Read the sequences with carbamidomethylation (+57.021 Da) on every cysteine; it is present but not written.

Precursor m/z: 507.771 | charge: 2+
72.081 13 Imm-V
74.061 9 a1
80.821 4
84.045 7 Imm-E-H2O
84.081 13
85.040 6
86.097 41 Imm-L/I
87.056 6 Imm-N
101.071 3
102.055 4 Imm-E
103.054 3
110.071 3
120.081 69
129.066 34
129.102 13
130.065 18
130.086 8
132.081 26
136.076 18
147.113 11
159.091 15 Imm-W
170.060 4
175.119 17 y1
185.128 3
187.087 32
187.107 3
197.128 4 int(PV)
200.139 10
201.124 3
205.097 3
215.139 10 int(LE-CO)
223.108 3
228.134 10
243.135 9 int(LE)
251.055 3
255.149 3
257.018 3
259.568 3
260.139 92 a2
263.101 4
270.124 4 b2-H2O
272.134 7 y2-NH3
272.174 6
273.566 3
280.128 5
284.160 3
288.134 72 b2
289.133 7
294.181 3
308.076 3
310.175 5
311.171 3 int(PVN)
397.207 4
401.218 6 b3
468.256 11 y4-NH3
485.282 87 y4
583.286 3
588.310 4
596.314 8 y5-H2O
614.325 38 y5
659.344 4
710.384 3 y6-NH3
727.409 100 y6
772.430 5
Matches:
- TWLEPVNR: confident
PTMs: none
Chemical formula: C46H71N13O13
Explained intensity: 60%
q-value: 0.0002
Species: Segatella baroniae
Observed mass: 1013.527 Da
Stretches of unproven order: T1-W2, P5-N7

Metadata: The sample under study is from Segatella baroniae B14. Sample conditions: strain: B14; material: cells; medium: M2-B. The digest was prepared with trypsin. Mass spectrometer Q Exactive HF, fragmentation HCD.